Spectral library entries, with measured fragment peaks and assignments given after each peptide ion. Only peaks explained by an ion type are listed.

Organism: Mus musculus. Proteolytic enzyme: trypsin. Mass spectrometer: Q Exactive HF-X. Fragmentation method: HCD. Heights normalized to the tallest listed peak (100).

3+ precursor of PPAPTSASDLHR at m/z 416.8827
[175.119,100] = y1
[627.320,57] = y5
[425.263,48] = y3
[312.178,47] = y2
[159.077,37] = SA internal
[540.290,36] = y4
[533.273,36] = b6-H2O
[141.102,32] = PA-CO internal
[266.149,30] = b3
[492.249,28] = y9 2+
[169.097,26] = PA internal
[785.391,24] = y7
[551.282,23] = b6
[213.136,20] = y3 2+
[698.358,18] = y6
[446.240,16] = b5-H2O
[886.437,14] = y8
[314.164,13] = y5 2+
[983.496,12] = y9
[824.380,11] = b9
Match probability: 0.99

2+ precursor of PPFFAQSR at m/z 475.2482
[70.066,100] = immonium P
[608.315,38] = y5
[852.436,38] = y7
[755.383,29] = y6
[217.134,27] = PF-CO internal
[426.722,24] = y7 2+
[245.128,21] = PF internal
[461.247,17] = y4
[120.081,17] = immonium F
[175.119,7] = y1
[390.210,3] = y3
[392.199,3] = PFF internal
[835.415,2] = y7-NH3
[342.182,2] = b3
Match probability: 0.99